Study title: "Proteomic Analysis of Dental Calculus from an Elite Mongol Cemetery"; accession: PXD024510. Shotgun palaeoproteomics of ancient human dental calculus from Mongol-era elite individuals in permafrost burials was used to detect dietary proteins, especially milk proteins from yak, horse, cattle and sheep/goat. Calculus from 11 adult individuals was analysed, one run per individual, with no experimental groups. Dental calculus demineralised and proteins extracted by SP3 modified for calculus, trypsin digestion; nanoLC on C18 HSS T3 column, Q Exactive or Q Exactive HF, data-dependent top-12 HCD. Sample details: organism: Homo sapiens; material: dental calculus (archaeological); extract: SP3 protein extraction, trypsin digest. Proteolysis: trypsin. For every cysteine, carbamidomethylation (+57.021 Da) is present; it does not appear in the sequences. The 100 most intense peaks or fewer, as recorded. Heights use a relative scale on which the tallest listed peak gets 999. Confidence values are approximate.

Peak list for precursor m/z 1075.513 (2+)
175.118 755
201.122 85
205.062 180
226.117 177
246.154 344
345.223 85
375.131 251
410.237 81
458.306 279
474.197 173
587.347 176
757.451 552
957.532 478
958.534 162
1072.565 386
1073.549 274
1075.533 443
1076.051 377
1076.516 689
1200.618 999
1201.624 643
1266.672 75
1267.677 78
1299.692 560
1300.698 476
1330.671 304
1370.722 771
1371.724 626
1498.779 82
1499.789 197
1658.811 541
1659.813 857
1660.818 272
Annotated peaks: 175.118 -> y1 +R, 246.154 -> y2 +A, 345.223 -> y3 +V, 458.306 -> y4 +L, 587.347 -> y5 +E, 757.451 -> y7 +GL, 957.532 -> y9 +AE, 1072.565 -> y10 +D, 1200.618 -> y11 +Q, 1299.692 -> y12 +V, 1370.722 -> y13 +A, 1498.779 -> y14 +Q, 1658.811 -> y15 +C, 205.062 -> b2 +M[Oxidation]G, 375.131 -> b4-18, 474.197 -> b5-18, 201.122 -> internal TV, 958.534 -> y9 iso1, 1201.624 -> y11 iso1, 1300.698 -> y12 iso1, 1371.724 -> y13 iso1, 1659.813 -> y15 iso1, 1660.818 -> y15 iso2
Ranked matches:
#1 M[Oxidation]GSTVCQAVQDAEGLELVAR | 0.99
Mods: oxidation on M1; Chemical formula: C87H148N26O33S2; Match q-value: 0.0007; Order not fixed by the main ion series: M1-G2, S3-V5, A12-E13, G14-L15